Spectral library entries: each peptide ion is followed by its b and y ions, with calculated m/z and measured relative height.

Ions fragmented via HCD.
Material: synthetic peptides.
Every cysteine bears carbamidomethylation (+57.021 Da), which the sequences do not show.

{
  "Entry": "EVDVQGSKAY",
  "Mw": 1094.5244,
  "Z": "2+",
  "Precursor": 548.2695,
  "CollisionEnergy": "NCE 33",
  "peak_mz": [914.458,867.421,752.394,653.325,525.267,468.245,443.214,381.213,376.701,344.145,253.118,229.118,182.081],
  "height": [9,81,30,52,100,19,6,32,3,45,12,26,90],
  "annotation": ["b9","y8","y7","y6","y5","y4","b4","y3","y7²⁺","b3","y2","b2","y1"]
}

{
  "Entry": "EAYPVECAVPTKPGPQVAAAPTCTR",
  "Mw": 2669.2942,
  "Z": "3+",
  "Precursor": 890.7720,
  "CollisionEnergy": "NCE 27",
  "peak_mz": [1651.858,1325.663,1235.615,1228.610,1171.589,1154.083,1105.556,1056.022,1019.450,991.501,983.491,946.477,920.382,911.486,875.967,849.345,847.409,826.433,777.906,776.372,727.383,705.335,689.314,663.335,634.298,586.298,560.271,461.203,364.150,201.087,175.119],
  "height": [4,20,1,2,2,20,5,21,4,22,2,3,3,12,20,1,11,100,2,8,6,6,3,19,12,2,3,2,4,8,1],
  "annotation": ["y16","y13","y23²⁺","y12","y11","y22²⁺","y21²⁺","y20²⁺","b9","y19²⁺","b19²⁺","y9","b8","y18²⁺","y17²⁺","b7","y8","y16²⁺","y15²⁺","y7","y14²⁺","y6","b6","y13²⁺","y5","y11²⁺","b5","b4","b3","b2","y1"]
}

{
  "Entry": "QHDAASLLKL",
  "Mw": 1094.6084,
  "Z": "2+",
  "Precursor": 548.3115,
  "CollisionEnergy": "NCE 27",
  "peak_mz": [967.557,964.521,836.426,830.498,723.342,715.471,644.434,610.258,573.397,523.226,486.365,484.282,482.764,452.189,381.152,373.281,266.125,260.197,132.102],
  "height": [2,1,49,65,27,17,19,9,19,6,7,29,22,3,5,19,15,100,5],
  "annotation": ["y9","b9","b8","y8","b7","y7","y6","b6","y5","b5","y4","y9²⁺","b9²⁺","b4","b3","y3","b2","y2","y1"]
}

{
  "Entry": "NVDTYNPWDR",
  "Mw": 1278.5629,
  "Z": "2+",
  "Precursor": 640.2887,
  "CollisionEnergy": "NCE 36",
  "peak_mz": [1066.459,951.432,850.384,687.321,573.278,476.225,329.146,290.146,214.119,175.119],
  "height": [100,37,33,30,54,3,7,4,27,58],
  "annotation": ["y8","y7","y6","y5","y4","y3","b3","y2","b2","y1"]
}